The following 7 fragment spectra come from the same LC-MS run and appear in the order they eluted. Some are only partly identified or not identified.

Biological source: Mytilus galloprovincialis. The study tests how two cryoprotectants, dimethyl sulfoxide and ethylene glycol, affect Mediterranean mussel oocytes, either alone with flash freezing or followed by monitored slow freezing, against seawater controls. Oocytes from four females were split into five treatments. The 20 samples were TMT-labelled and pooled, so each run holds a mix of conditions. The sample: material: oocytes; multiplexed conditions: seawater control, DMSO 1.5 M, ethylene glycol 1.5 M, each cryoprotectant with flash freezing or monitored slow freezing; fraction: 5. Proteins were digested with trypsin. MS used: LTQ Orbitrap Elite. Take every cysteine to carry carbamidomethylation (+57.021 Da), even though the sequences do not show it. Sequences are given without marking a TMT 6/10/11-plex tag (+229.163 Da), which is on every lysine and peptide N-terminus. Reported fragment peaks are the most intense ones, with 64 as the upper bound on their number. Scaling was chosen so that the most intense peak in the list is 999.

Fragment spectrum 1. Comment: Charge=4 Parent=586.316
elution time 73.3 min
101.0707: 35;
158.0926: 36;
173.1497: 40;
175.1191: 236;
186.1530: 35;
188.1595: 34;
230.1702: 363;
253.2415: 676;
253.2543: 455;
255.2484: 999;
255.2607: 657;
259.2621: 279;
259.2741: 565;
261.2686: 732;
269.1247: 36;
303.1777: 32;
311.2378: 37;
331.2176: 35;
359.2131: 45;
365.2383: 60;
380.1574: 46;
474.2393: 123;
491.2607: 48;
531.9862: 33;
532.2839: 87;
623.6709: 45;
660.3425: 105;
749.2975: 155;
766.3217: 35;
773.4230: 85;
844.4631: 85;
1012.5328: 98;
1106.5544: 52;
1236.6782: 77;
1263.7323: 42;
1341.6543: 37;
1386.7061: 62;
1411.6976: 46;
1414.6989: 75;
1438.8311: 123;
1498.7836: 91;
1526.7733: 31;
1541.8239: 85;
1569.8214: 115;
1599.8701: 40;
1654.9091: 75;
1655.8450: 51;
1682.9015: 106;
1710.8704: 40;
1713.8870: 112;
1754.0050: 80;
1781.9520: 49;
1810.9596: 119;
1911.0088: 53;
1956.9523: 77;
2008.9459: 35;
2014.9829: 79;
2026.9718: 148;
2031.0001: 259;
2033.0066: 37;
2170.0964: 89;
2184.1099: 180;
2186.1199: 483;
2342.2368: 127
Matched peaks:
- 101.0707: imm Q
- 158.0926: y1-NH3
- 175.1191: y1
- 230.1702: whole tag
- 532.2839: b3
- 660.3425: b4
- 1682.9015: b13
- 1810.9596: y16
- 2342.2368: prec
Peptide call: NSTQNIIQIDQPTLGMPSR (uncertain, 45%)

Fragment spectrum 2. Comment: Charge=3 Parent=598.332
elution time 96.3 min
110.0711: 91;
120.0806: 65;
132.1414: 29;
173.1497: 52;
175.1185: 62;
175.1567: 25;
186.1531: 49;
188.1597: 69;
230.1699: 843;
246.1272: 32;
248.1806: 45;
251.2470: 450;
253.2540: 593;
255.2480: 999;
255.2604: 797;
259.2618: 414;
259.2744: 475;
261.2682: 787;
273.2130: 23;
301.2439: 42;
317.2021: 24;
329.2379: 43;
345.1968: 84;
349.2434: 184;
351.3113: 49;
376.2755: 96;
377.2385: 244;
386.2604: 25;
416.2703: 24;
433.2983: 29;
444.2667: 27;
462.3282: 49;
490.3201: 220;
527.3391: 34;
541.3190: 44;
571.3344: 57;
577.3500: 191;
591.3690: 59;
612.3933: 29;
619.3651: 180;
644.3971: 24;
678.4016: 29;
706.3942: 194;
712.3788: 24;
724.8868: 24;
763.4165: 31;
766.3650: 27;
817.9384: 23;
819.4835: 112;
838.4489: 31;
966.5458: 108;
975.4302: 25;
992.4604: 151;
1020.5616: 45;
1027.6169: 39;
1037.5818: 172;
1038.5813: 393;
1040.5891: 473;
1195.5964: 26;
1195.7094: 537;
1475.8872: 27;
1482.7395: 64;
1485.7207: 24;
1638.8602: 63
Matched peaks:
- 120.0806: imm F
- 175.1185: y1
- 230.1699: whole tag
- 317.2021: a1
- 345.1968: b1
- 416.2703: a2
- 444.2667: b2
- 571.3344: b6++
- 724.8868: b8++
- 766.3650: y6
- 975.4302: y8-NH3
- 992.4604: y8
- 1027.6169: b5
Peptide call: DVKPENFCIGR (probable, 90%)

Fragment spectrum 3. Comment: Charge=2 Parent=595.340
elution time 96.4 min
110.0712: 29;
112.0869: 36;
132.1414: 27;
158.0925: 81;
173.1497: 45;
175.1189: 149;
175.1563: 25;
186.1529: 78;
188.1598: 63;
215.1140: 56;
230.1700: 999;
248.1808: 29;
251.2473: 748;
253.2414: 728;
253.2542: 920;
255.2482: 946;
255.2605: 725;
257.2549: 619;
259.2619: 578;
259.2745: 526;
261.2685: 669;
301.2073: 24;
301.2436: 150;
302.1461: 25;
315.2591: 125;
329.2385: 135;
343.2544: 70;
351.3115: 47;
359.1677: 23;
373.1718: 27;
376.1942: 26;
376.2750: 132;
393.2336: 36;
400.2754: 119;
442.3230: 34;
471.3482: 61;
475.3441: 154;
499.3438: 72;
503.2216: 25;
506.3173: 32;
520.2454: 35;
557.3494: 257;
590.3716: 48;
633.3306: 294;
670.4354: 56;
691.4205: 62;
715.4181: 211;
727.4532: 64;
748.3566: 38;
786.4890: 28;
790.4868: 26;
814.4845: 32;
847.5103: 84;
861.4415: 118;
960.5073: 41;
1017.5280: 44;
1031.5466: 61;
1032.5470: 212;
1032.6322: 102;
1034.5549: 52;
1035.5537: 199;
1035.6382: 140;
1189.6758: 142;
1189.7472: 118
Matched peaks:
- 112.0869: imm R-NH3
- 158.0925: y1-NH3
- 175.1189: y1
- 215.1140: y2-NH3
- 230.1700: whole tag
- 301.2436: a1
- 302.1461: y3-NH3
- 329.2385: b1
- 359.1677: y4-NH3
- 376.1942: y4
- 442.3230: b2
- 503.2216: y6-NH3
- 520.2454: y6
- 557.3494: b3
- 633.3306: y7
- 670.4354: b4
- 727.4532: b5
- 748.3566: y8
- 786.4890: a6
- 814.4845: b6
- 861.4415: y9
- 1189.6758: prec
Peptide call: VLDLGSGSGR (probable, 90%)

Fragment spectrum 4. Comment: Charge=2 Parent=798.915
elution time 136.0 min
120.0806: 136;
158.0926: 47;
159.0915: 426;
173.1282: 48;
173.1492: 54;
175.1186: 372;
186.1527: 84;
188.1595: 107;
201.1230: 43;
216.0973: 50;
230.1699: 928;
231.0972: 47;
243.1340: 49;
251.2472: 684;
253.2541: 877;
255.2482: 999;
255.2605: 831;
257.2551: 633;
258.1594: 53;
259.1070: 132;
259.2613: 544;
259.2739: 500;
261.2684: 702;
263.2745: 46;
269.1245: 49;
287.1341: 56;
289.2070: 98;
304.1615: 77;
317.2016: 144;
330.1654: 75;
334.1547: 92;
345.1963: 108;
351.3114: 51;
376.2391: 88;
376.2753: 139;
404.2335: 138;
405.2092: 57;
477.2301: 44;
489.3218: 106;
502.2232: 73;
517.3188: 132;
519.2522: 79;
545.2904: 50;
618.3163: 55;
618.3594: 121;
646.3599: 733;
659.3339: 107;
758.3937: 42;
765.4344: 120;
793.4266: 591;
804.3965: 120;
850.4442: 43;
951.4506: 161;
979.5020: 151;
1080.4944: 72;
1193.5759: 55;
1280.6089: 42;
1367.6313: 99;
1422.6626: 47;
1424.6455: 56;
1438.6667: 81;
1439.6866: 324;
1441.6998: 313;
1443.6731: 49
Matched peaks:
- 120.0806: imm F
- 158.0926: y1-NH3
- 159.0915: imm W
- 175.1186: y1
- 230.1699: whole tag
- 287.1341: y2-NH3
- 289.2070: a1
- 304.1615: y2
- 317.2016: b1
- 330.1654: internal SLE
- 376.2391: a2
- 404.2335: b2
- 405.2092: y3
- 477.2301: internal SLEF
- 489.3218: a3
- 502.2232: y4-NH3
- 517.3188: b3
- 519.2522: y4
- 618.3163: y5
- 646.3599: b4
- 765.4344: a5
- 793.4266: b5
- 804.3965: y6
- 951.4506: y7
- 979.5020: b6
- 1080.4944: y8
- 1193.5759: y9
- 1280.6089: y10
Peptide call: SSLEFWVNTER (secure, 99%)

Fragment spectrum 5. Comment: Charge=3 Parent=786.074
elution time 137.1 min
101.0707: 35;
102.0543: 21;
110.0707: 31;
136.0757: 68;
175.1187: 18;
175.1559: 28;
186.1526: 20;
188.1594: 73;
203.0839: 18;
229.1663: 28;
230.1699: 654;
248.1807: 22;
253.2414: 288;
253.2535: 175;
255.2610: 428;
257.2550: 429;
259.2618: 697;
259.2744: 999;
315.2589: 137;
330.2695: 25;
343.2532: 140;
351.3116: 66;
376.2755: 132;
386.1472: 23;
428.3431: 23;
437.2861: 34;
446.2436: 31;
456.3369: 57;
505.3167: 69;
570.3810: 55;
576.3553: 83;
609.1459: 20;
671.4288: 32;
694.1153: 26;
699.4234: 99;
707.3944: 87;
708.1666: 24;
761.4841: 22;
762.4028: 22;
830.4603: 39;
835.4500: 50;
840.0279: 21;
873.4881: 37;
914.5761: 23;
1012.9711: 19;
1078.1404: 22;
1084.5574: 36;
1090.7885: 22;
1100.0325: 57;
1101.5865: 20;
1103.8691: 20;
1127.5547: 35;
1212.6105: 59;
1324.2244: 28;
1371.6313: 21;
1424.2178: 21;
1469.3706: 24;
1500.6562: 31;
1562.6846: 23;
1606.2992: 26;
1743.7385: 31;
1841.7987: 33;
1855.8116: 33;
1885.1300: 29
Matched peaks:
- 101.0707: imm Q
- 102.0543: imm E
- 136.0757: imm Y
- 230.1699: whole tag
- 315.2589: a1
- 343.2532: b1
- 376.2755: y1
- 428.3431: a2
- 456.3369: b2
- 505.3167: y2
- 570.3810: b3
- 576.3553: y3
- 671.4288: a4
- 699.4234: b4
- 707.3944: y4
- 830.4603: b5
- 835.4500: y5
- 1084.5574: b7-NH3
- 1101.5865: b7
- 1127.5547: y7
- 1212.6105: b8-NH3
Peptide call: ILNEMRDQYEQMAEK (secure, 99%)

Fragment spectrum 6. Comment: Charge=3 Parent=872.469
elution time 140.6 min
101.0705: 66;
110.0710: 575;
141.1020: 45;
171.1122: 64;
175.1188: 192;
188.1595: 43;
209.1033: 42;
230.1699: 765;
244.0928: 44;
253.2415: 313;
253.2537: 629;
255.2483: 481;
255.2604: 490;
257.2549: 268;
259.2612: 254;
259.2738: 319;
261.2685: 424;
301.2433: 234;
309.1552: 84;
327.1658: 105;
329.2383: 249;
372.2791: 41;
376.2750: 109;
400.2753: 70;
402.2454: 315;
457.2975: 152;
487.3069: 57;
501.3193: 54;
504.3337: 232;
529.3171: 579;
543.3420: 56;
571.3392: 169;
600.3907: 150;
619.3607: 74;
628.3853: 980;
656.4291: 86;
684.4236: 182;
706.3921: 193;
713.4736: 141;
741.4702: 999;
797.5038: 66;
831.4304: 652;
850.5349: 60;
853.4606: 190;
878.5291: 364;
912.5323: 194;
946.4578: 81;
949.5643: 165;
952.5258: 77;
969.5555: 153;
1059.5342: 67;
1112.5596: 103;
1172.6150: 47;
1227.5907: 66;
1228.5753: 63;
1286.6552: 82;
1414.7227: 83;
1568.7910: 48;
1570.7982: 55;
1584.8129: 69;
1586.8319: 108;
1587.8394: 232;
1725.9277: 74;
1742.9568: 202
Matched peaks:
- 101.0705: imm Q
- 110.0710: imm H
- 230.1699: whole tag
- 309.1552: internal PTQ-H2O
- 327.1658: internal PTQ
- 372.2791: a2
- 376.2750: y1
- 400.2753: b2
- 487.3069: y2-NH3
- 501.3193: a3
- 504.3337: y2
- 529.3171: b3
- 600.3907: a4
- 619.3607: y3
- 628.3853: b4
- 706.3921: y4
- 713.4736: a5
- 741.4702: b5
- 850.5349: a6
- 853.4606: y5
- 878.5291: b6
- 949.5643: b7
- 952.5258: y6
- 1112.5596: y7
- 1227.5907: y8
Peptide call: GIEVIHAPTQLDCVFSDQK (secure, 99%)
Likely co-fragmented peptide: VQNLLDGLGSDQVR, 2+, precursor 871.98. Ions: y1 175.1188, y3 402.2454, b2 457.2975, b3 571.3392, b4 684.4236, b5 797.5038, y8 831.4304, b6 912.5323, y9 946.4578, b7 969.5555, y13 1414.7227

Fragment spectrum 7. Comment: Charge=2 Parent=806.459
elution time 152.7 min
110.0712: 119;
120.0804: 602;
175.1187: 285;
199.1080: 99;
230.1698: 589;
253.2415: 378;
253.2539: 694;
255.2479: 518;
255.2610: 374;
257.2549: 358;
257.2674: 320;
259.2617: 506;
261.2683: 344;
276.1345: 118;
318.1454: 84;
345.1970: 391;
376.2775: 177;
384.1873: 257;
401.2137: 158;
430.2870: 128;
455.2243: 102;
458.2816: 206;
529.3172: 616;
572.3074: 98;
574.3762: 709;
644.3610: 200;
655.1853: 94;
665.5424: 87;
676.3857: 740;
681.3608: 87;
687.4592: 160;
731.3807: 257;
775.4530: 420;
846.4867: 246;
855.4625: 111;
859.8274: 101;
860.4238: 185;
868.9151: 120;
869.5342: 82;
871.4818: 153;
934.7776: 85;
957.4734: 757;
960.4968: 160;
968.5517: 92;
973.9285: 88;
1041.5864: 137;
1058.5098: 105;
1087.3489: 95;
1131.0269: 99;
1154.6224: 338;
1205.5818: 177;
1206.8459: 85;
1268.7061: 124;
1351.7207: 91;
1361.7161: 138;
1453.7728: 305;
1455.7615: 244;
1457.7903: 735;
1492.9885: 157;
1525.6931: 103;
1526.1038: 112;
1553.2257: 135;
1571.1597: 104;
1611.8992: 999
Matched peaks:
- 175.1187: y1
- 230.1698: whole tag
- 345.1970: b1
- 384.1873: y3-NH3
- 401.2137: y3
- 430.2870: a2
- 455.2243: y4-NH3
- 458.2816: b2
- 644.3610: b3
- 855.4625: y8
- 871.4818: b5
- 968.5517: y9
- 1041.5864: b7
- 1154.6224: y10
- 1611.8992: prec
Peptide call: DIWINLGVAPER (secure, 99%)